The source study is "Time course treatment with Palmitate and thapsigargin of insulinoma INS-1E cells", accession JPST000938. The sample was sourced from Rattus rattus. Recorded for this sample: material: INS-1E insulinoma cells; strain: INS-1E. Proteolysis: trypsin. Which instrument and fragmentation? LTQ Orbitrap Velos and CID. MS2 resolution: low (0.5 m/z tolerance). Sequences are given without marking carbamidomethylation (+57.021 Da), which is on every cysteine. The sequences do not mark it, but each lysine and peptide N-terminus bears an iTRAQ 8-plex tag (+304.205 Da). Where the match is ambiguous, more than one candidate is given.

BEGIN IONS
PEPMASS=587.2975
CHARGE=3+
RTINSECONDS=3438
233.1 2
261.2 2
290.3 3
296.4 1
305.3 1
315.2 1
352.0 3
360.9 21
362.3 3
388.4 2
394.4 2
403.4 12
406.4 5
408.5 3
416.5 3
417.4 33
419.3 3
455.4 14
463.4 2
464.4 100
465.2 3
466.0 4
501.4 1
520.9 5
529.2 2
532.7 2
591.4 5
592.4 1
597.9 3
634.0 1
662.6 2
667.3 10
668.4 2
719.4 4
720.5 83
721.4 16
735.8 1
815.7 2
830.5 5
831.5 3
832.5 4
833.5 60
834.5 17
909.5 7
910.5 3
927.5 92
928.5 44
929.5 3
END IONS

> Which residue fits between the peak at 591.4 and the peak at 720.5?
With a residue mass of 129.0, glutamate (E) matches the gap of 129.1.

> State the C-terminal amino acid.
That is arginine (R).

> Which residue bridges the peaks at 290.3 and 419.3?
The two peaks differ by 129.0; this matches glutamate (E), residue mass 129.0.

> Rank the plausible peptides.
TGQEIPYTFEDR (99%)

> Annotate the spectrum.
290.3 = y2 | 360.9 = b4 2+ | 406.4 = b1 | 417.4 = b5 2+ | 419.3 = y3 | 455.4 = y7-H2O 2+ | 463.4 = b2 | 464.4 = y7 2+ | 466.0 = b6 2+ | 520.9 = y8 2+ | 591.4 = b3 | 592.4 = b3 M+1 | 597.9 = b8 2+ | 667.3 = y5 | 668.4 = y5 M+1 | 720.5 = b4 | 721.4 = b4 M+1 | 830.5 = y6 | 831.5 = y6 M+1 | 833.5 = b5 | 834.5 = b5 M+1 | 909.5 = y7-H2O | 927.5 = y7 | 928.5 = y7 M+1

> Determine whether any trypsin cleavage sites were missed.
No missed sites.

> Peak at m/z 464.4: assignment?
m/z 464.4 is identified as y7 2+, representing the last 7 residues (PYTFEDR), charge 2+.